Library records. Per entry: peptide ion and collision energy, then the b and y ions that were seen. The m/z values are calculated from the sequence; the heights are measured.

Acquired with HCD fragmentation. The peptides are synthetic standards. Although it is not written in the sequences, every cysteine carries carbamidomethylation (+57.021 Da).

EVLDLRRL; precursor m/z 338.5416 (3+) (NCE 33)
132.102[1] y1, 222.656[53] y3 2+, 229.118[4] b2, 279.198[100] y4 2+, 288.203[4] y2, 336.711[65] y5 2+,
393.253[38] y6 2+, 442.787[4] y7 2+

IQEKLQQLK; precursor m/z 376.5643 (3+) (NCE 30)
147.113[38] y1, 242.150[11] b2, 260.197[16] y2, 315.203[1] y5 2+, 379.250[14] y6 2+, 388.255[10] y3,
443.771[6] y7 2+, 499.287[100] b4, 507.801[5] y8 2+, 516.314[18] y4, 612.372[3] b5, 629.398[30] y5,
757.493[13] y6, 868.489[1] b7, 886.536[1] y7

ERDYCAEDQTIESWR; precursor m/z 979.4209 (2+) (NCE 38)
175.119[77] y1, 286.151[20] b2, 361.198[15] y2, 401.178[36] b3, 448.230[61] y3, 520.193[4] b8 2+,
564.241[10] b4, 577.273[22] y4, 634.746[8] b10 2+, 690.357[14] y5, 724.272[9] b5, 791.405[18] y6,
795.309[13] b6, 914.900[32] y14 2+, 919.463[82] y7, 924.352[27] b7, 1034.490[31] y8, 1039.379[100] b8,
1163.533[24] y9, 1167.437[12] b9, 1234.570[32] y10, 1268.485[20] b10, 1381.569[8] b11, 1394.600[26] y11,
1510.611[17] b12, 1557.664[20] y12, 1597.643[6] b13, 1672.691[14] y13, 1783.723[4] b14

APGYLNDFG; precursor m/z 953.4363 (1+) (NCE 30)
169.097[30] b2, 223.108[16] y2, 226.119[47] b3, 338.135[11] y3, 389.182[100] b4, 452.178[6] y4,
502.266[67] b5, 565.262[16] y5, 616.309[36] b6, 731.336[68] b7, 878.404[15] b8, 882.399[55] y8

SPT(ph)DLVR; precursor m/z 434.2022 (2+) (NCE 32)
175.119[53] y1, 185.092[49] b2, 274.187[24] y2, 366.106[4] b3, 387.271[73] y3, 390.686[96] y6 2+,
481.133[5] b4, 502.298[100] y4, 693.286[3] b6

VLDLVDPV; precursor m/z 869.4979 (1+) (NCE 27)
213.160[11] b2, 215.139[36] y2, 328.187[100] b3, 330.166[21] y3, 429.234[2] y4, 441.271[66] b4,
540.339[29] b5, 655.366[42] b6, 752.419[2] b7

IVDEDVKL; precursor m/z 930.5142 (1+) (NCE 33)
213.160[49] b2, 260.197[62] y2, 328.187[38] b3, 359.265[22] y3, 457.229[17] b4, 474.292[9] y4,
572.256[100] b5, 603.335[10] y5, 671.325[12] b6, 718.362[12] y6, 799.420[4] b7, 817.430[10] y7